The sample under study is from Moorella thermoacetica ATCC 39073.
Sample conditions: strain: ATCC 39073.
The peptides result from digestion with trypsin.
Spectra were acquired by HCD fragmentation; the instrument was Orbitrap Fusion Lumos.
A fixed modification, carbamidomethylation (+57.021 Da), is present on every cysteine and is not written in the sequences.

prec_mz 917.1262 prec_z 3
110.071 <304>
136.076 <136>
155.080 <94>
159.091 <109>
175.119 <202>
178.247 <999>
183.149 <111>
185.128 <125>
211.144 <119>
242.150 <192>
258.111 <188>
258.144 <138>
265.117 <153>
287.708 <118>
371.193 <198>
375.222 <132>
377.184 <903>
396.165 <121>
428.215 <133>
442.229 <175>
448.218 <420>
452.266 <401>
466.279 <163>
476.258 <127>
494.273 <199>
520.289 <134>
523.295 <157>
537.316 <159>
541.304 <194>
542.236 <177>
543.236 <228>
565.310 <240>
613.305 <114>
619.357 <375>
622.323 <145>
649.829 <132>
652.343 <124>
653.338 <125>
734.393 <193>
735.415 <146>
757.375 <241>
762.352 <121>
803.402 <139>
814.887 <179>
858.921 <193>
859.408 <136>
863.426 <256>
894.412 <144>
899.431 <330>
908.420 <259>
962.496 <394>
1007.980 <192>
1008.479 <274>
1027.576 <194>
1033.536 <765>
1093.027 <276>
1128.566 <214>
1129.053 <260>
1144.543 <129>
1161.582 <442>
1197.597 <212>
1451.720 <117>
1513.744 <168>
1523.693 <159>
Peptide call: IAATHAGLTVGEDGASHQAVEDVTLMR
Chance of being right: 99%
Other contenders: none
Monoisotopic mass: 2748.3501 Da | Matched intensity: 47% | Backbone bonds with an ion: 16 of 26 | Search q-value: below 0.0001 | Measured neutral mass: 2748.357 Da | Stretches of unproven order: I1-A2, A3-H5, T9-E12, G14-S16, T24-M26
Peaks accounted for: imm H (110.071); y1 (175.119); b2 (185.128); int(AGL) (242.150); int(TVG) (258.144); int(QAVE) (428.215); a5 (466.279); b5-H2O (476.258); b5 (494.273); y4 (520.289); a6 (537.316); b6 (565.310); y5 (619.357); b7 (622.323); y11^2 (649.829); y6 (734.393); b8 (735.415); y14^2 (757.375); y15^2 (814.887); b18^2 (858.921); y7 (863.426); y8 (962.496); y19^2 (1007.980); b21^2 (1008.479); y9 (1033.536); y21^2 (1093.027); y22^2 (1128.566); y10 (1161.582); b16 (1451.720); y14 (1513.744)